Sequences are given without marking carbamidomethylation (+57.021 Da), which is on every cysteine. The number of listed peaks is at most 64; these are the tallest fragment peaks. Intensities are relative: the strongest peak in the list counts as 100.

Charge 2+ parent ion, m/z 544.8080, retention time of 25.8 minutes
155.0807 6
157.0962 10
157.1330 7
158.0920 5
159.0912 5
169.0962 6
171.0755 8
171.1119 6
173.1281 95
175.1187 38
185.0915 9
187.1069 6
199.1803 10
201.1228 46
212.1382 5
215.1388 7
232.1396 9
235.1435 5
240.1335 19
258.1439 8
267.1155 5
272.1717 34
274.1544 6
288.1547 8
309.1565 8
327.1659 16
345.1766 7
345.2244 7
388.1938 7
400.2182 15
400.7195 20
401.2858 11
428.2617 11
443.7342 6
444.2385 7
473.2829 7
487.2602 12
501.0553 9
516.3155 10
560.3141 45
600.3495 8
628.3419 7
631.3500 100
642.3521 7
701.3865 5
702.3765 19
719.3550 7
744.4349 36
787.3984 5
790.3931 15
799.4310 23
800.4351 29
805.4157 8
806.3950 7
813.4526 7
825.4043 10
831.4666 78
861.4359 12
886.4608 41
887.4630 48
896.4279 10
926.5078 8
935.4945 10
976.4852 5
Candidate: GSISLASQLGR (99%)
Formula: C45H81N15O16 | Calculated monoisotopic mass: 1087.5986 Da | Mass error: +2.6 ppm | Share of listed intensity explained: 38% | Backbone bonds with an ion: 8 of 10 | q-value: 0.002 | Residues whose order the peaks leave open: G1-I3
Interpreted peaks:
155.0807 6 ?
157.0962 10 ?
157.1330 7 ?
158.0920 5 y1-NH3
159.0912 5 ?
169.0962 6 ?
171.0755 8 ?
171.1119 6 ?
173.1281 95 ?
175.1187 38 y1
185.0915 9 ?
187.1069 6 ?
199.1803 10 ?
201.1228 46 ?
212.1382 5 ?
215.1388 7 ?
232.1396 9 y2
235.1435 5 ?
240.1335 19 b3-H2O
258.1439 8 b3
267.1155 5 ?
272.1717 34 ?
274.1544 6 ?
288.1547 8 internal-SIS
309.1565 8 ?
327.1659 16 b4-H2O
345.1766 7 b4
345.2244 7 y3
388.1938 7 ?
400.2182 15 internal-LASQ
400.7195 20 ?
401.2858 11 ?
428.2617 11 ?
443.7342 6 ?
444.2385 7 ?
473.2829 7 y4
487.2602 12 ?
501.0553 9 ?
516.3155 10 ?
560.3141 45 y5
600.3495 8 ?
628.3419 7 ?
631.3500 100 y6
642.3521 7 ?
701.3865 5 ?
702.3765 19 ?
719.3550 7 ?
744.4349 36 y7
787.3984 5 ?
790.3931 15 ?
799.4310 23 ?
800.4351 29 ?
805.4157 8 ?
806.3950 7 ?
813.4526 7 y8-H2O
825.4043 10 ?
831.4666 78 y8
861.4359 12 ?
886.4608 41 ?
887.4630 48 ?
896.4279 10 ?
926.5078 8 ?
935.4945 10 ?
976.4852 5 ?

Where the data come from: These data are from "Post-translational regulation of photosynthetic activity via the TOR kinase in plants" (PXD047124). The sample was taken from Nicotiana benthamiana. Experimental condition: material: leaf; treatment: AZD-8055 (TOR inhibitor); dose: 10 µM. The digest was prepared with trypsin. Run on Q Exactive, fragmented with HCD.